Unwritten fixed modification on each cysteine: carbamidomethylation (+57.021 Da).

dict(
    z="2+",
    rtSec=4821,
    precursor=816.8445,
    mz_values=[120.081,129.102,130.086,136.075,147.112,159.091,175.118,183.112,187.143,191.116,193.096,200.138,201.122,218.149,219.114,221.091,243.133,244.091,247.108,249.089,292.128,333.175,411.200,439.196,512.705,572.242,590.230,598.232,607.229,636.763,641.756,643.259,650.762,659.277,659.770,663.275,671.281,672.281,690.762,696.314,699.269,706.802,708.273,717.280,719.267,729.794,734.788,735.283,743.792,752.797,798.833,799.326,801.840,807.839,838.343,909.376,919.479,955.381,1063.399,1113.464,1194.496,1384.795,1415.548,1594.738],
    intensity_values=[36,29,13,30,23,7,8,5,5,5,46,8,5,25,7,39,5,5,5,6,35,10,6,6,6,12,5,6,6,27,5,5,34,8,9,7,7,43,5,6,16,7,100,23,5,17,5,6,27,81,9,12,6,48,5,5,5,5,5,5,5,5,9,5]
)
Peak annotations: 147.112 [y1 +K] | 218.149 [y2 +A] | 333.175 [y3 +D] | 696.314 [y6 +SFE] | 1194.496 [y10] | 671.281 [y11 2+ +F] | 706.802 [y12 2+ +A] | 221.091 [b2 +GY] | 292.128 [b3 +A] | 439.196 [b4 +F] | 719.267 [b6 +IE[+37.9469]] | 1415.548 [b12] | 129.102 [y1-H2O] | 130.086 [y1-NH3] | 200.138 [y2-H2O] | 201.122 [y2-NH3] | 1063.399 [y9-H2O] | 193.096 [a2] | 411.200 [a4] | 807.839 [parent-H2O 2+] | 120.081 [F immonium] | 136.075 [Y immonium]
ID: GYAFIEFASFEDAK with a calcium ion in place of two protons (+37.947 Da) (unlocalised) (0.90)
From protein: Nucleolin (Ncl, P09405)
Protein positions: 525-538

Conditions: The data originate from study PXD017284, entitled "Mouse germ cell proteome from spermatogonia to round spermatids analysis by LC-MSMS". Sample species: Mus musculus. Proteomic profiling of mouse male germ cells isolated at nine sub-stages of spermatogenesis, from spermatogonia through meiosis to round spermatids. Each sample's peptides were split into five high-pH fractions and each fraction was analysed three times. Sample conditions: material: male germ cells; fraction: fraction 2. Cleaved with trypsin. Tandem mass spectra were obtained on Q Exactive HF by means of HCD fragmentation.